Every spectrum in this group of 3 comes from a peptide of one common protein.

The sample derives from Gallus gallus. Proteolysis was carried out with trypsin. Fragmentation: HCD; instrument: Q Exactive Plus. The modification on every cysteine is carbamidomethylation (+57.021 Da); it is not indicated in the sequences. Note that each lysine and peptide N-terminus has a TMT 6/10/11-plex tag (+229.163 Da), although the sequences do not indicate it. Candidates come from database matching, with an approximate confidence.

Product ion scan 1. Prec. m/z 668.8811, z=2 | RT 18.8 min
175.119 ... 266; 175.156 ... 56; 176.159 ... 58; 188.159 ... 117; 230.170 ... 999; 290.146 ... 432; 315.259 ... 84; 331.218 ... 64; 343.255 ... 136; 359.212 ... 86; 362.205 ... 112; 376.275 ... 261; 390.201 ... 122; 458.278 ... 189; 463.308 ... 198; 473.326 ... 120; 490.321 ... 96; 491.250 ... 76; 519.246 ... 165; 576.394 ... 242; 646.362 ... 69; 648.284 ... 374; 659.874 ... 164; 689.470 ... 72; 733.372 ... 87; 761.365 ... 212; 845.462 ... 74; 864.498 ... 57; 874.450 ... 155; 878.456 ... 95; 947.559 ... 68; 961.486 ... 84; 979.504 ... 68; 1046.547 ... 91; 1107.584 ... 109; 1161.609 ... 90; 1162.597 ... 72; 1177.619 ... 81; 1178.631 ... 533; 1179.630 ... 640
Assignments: {"intact tag": 230.170, "a1+": 362.205, "y1+": 376.275, "b1+": 390.201, "y2+": 463.308, "a2+": 491.250, "b2+": 519.246, "y3+": 576.394, "b3+": 648.284, "p-H2O++": 659.874, "y4+": 689.470, "a4+": 733.372, "b4+": 761.365, "b5+": 874.450, "y6+": 947.559, "b6+": 961.486}
Peptide: CEEILSK, probability 0.99

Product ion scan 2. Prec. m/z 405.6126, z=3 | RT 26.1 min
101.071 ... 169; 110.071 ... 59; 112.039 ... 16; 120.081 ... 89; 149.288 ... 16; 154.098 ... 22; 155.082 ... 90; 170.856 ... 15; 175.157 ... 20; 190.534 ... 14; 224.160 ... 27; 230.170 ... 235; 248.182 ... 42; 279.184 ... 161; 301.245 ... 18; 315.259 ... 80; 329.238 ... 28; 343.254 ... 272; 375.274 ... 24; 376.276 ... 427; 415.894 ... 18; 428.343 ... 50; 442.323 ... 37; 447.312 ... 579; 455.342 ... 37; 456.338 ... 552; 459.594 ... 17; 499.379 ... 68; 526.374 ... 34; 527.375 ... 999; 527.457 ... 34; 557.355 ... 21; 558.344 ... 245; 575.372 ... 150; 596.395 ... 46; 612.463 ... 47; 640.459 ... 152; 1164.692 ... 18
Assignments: {"immonium Q": 101.071, "y2++": 224.160, "intact tag": 230.170, "a1+": 315.259, "b1+": 343.254, "y1+": 376.276, "a2+": 428.343, "y2+": 447.312, "b2+": 456.338, "a3+": 499.379, "b3+": 527.375, "y3-NH3+": 558.344, "y3+": 575.372, "a4+": 612.463, "b4+": 640.459}
Peptide: LLAIQAK, probability 0.98

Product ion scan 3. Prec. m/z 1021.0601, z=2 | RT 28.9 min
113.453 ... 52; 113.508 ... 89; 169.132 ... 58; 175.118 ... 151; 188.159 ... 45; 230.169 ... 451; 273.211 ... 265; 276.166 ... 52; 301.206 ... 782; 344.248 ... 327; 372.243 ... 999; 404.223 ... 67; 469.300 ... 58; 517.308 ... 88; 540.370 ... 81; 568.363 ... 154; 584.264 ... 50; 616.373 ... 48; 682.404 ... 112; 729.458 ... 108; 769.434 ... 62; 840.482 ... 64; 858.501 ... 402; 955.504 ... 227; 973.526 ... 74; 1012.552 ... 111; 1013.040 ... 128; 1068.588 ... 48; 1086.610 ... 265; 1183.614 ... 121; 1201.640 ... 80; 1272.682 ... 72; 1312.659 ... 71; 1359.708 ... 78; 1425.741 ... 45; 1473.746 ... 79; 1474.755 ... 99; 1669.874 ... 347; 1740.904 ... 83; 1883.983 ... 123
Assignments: {"y1+": 175.118, "intact tag": 230.169, "a1+": 273.211, "y2+": 276.166, "b1+": 301.206, "a2+": 344.248, "b2+": 372.243, "y3+": 404.223, "b3+": 469.300, "y4+": 517.308, "a4+": 540.370, "b4+": 568.363, "internal PVNSAD": 584.264, "y5+": 616.373, "b5+": 682.404, "y6+": 729.458, "b6+": 769.434, "b7+": 840.482, "y7+": 858.501, "b8+": 955.504, "y8+": 973.526, "p-NH3++": 1012.552, "b9+": 1068.588, "y9+": 1086.610, "b10+": 1183.614, "y10+": 1201.640, "y11+": 1272.682, "b11+": 1312.659, "y12+": 1359.708, "b12+": 1425.741, "y13+": 1473.746, "y13+ iso1": 1474.755, "y15+": 1669.874, "y16+": 1740.904}
Peptide: AAPVNSADIDELVLQTR, probability 0.99

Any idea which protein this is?
Tyrosine-protein kinase BAZ1B (BAZ1B, A0A8V1AMK9).

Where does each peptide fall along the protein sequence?
LLAIQAK (845-851), AAPVNSADIDELVLQTR (1322-1338), CEEILSK (1351-1357).

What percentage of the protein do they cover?
They cover 31 of 1489 residues (2%).